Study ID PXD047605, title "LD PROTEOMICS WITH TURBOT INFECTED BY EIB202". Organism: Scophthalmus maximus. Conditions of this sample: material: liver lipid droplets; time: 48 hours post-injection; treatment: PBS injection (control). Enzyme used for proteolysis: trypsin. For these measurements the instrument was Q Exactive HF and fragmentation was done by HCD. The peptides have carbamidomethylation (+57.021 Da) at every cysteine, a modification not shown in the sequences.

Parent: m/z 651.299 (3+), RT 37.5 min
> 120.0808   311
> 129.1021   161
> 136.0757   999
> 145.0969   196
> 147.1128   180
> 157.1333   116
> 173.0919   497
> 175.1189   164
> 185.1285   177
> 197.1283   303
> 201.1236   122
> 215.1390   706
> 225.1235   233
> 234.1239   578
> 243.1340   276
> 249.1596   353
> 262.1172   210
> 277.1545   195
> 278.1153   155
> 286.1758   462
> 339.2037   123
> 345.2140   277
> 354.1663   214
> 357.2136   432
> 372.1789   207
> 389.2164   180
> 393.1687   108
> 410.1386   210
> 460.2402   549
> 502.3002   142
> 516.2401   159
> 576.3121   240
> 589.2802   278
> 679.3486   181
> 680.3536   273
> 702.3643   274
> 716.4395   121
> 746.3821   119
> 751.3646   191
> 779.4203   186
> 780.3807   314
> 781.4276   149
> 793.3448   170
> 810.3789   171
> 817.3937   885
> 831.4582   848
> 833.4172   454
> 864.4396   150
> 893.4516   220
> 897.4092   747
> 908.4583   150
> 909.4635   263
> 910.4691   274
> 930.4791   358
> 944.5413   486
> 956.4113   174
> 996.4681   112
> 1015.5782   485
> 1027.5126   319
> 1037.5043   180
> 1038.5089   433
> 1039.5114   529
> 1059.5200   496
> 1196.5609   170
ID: SSNNIYNYVSSM[Oxidation]SNSLR, probability 90%
Modifications: oxidation on M12; Molecular formula: C80H126N24O31S; Theoretical neutral mass: 1950.8742 Da; Explained intensity: 16%; Backbone bonds with an ion: 7 of 16; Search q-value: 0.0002; Neutral mass: 1950.875 Da
Ions assigned:
136.0757,Imm-Y
897.4092,y(8)
576.3121,y(5)
956.4113,b(8)
810.3789,y(7)
793.3448,b(7)
175.1189,y(1)
516.2401,b(5)
746.3821,y(7)-CH4SO
996.4681,y(9)